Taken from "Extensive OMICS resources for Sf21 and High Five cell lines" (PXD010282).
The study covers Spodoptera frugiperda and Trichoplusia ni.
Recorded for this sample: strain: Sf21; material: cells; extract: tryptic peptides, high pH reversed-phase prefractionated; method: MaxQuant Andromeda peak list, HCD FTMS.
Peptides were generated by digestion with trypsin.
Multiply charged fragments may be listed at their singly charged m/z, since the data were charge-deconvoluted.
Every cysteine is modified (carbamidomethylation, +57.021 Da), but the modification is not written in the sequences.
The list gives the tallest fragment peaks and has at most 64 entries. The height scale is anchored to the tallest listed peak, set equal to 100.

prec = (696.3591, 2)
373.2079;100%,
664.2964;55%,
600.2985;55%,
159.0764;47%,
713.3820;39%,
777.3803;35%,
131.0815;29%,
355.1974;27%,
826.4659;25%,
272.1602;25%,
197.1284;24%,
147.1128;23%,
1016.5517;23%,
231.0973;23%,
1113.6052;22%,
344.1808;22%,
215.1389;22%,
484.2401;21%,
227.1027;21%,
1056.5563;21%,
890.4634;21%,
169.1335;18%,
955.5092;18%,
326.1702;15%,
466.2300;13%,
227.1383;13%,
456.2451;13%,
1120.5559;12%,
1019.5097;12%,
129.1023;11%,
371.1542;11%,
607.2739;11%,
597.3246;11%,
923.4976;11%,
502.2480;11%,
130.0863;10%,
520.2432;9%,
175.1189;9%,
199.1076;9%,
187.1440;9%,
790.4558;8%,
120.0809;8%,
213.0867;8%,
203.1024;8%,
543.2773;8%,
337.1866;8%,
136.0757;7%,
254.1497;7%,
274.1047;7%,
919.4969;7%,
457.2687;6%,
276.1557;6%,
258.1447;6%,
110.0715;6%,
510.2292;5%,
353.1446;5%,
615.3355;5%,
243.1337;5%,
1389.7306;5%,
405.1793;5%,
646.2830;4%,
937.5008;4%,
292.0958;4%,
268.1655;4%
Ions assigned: 147.1128 is y1; 276.1557 is y2; 520.2432 is y4; 607.2739 is y5; 664.2964 is y6; 777.3803 is y7; 890.4634 is y8; 1120.5559 is y10; 159.0764 is b2; 272.1602 is b3; 373.2079 is b4; 502.2480 is b5; 615.3355 is b6; 1019.5097 is b10; 129.1023 is y1-H2O; 130.0863 is y1-NH3; 258.1447 is y2-H2O; 456.2451 is y4-CH4SO; 543.2773 is y5-CH4SO; 600.2985 is y6-CH4SO; 646.2830 is y6-H2O; 713.3820 is y7-CH4SO; 826.4659 is y8-CH4SO; 955.5092 is y9-CH4SO; 1056.5563 is y10-CH4SO; 254.1497 is b3-H2O; 355.1974 is b4-H2O; 484.2401 is b5-H2O; 597.3246 is b6-H2O; 131.0815 is a2; 187.1440 is LT-CO internal; 197.1284 is LT-H2O internal; 199.1076 is PE-CO internal; 203.1024 is TE-CO internal; 213.0867 is TE-H2O internal; 215.1389 is LT internal; 227.1027 is PE internal; 231.0973 is TE internal; 243.1337 is EL internal; 292.0958 is GSM[Oxidation] internal; 326.1702 is LTE-H2O internal; 344.1808 is LTE internal; 405.1793 is LGSM[Oxidation] internal; 457.2687 is LTEL internal
Matches: {"SALTELLGSM[Oxidation]PEK": "99%"}
Molecular formula: C59H102N14O22S; Calculated monoisotopic mass: 1390.7014 Da; Bond coverage: 11 of 12; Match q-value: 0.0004; Protein match: DNA repair protein RAD50 (LOC118268905, A0A9R0E989); Position in protein: 562-574; Protein's organism: Spodoptera frugiperda